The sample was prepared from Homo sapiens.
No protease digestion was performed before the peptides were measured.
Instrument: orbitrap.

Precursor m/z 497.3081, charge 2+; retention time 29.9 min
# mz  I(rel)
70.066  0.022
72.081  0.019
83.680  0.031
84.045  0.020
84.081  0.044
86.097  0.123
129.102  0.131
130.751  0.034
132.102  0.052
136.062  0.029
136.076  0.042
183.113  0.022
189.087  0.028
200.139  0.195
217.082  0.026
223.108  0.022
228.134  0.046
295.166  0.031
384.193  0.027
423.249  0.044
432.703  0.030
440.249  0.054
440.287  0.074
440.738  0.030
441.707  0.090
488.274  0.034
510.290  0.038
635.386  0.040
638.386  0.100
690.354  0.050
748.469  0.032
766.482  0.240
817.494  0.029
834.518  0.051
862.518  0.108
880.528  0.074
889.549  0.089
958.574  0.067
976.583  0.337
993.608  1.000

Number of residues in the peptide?
Residues: 8.

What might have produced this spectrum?
1) NLKKKSYL (confidence 0.99)

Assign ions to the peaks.
132.102	y(1)
295.166	y(2)
510.290	y(4)
638.386	y(5)
766.482	y(6)
440.287	y(7)^2
228.134	b(2)
862.518	b(7)
748.469	y(6)-H2O
423.249	b(7)-NH3^2
200.139	a(2)
834.518	a(7)
993.608	parent
84.081	immonium K-NH3
86.097	immonium L/I
136.076	immonium Y

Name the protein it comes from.
Exosome complex component RRP43 (EXOSC8, Q96B26), residues 180 to 187.